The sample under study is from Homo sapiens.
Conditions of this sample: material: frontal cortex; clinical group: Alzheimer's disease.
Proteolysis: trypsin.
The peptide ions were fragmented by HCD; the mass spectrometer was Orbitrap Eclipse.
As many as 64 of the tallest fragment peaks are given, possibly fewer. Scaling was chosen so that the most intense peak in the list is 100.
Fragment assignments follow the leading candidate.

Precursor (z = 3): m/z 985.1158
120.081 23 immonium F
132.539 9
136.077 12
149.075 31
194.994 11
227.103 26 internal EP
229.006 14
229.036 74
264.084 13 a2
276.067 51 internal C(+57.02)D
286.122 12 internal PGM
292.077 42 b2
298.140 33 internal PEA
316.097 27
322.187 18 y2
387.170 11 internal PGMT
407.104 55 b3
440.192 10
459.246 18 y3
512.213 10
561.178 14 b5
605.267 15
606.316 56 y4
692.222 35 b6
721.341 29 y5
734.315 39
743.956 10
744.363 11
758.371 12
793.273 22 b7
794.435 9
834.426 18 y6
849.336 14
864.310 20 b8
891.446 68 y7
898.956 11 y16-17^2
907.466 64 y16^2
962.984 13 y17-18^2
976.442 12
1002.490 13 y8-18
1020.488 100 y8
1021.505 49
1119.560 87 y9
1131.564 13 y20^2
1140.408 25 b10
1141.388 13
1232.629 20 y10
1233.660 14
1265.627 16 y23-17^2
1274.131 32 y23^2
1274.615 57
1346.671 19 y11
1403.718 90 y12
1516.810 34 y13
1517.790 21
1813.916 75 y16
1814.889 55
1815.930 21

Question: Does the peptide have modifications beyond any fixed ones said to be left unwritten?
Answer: Modified: yes (carbamidomethylation on C2).

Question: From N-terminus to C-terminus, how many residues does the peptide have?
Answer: The peptide has 26 residues.

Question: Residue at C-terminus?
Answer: Phenylalanine, written F.

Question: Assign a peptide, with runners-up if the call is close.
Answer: MC(+57.02)DPGMTAFEPEALGNLVEGLDFHRF
P(correct): 0.99